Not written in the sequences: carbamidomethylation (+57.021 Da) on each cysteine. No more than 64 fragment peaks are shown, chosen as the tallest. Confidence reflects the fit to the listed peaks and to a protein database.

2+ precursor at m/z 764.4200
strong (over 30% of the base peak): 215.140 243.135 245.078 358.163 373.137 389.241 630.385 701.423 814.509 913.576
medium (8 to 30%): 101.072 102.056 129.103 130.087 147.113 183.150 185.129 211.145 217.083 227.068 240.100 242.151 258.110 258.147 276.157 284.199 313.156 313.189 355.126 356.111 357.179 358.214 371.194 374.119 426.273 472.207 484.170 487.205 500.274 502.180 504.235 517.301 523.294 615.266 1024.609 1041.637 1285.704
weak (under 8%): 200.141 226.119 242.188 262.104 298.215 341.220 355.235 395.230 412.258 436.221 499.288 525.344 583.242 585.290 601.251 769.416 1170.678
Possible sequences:
1. IEDEQVLALQLQ[+0.9840]K - 99%
Modified residues: deamidation on Q12; Molecular formula: C67H114N16O24; Calculated monoisotopic mass: 1526.8192 Da; Matched intensity: 85%; Source protein: Myosin-6 (MYH6, P13533); Organism: Homo sapiens; Precursor neutral mass: 1526.825 Da; Stretches of unproven order: I1-E2
Identified fragments:
a2+	215.140
y7+	814.509
b2+	243.135
y6+	701.423
internal ED	245.078
y8+	913.576
b3+	358.163
y3+	389.241
internal DEQ	373.137
y5+	630.385
internal LQ	242.151
y4+	517.301
internal LALQ	426.273
internal ALQ	313.189
y2+	276.157
internal EQ	258.110
y4-NH3+	500.274
y1+	147.113
internal ED-CO	217.083
y11+	1285.704
y1-H2O+	129.103
Q immonium	101.072
internal DEQV	472.207
internal QLQ[+0.9840]	371.194
y2-H2O+	258.147
y9+	1041.637
E immonium	102.056
internal LA	185.129
y1-NH3+	130.087
internal EDE	374.119
internal EDE-H2O	356.111
internal DEQ-H2O	355.126
b5+	615.266
internal VLA	284.199
b4+	487.205
internal EQ-H2O	240.100
internal EQV	357.179
y9-NH3+	1024.609
internal EDEQ	502.180
internal ED-H2O	227.068
y10+	1170.678
internal QVLA	412.258
internal LAL	298.215
internal LQL	355.235
y4-H2O+	499.288
internal QVL	341.220

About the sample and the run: Sampled organism(s): Homo sapiens. Recorded for this sample: clinical group: histologically normal; time: adult; material: heart; extract: basic reversed-phase peptide fractionation; method: basic reversed-phase fractionation, LTQ Orbitrap Velos; fraction: 19. The enzyme used for digestion was trypsin. MS2 fragmentation method: HCD.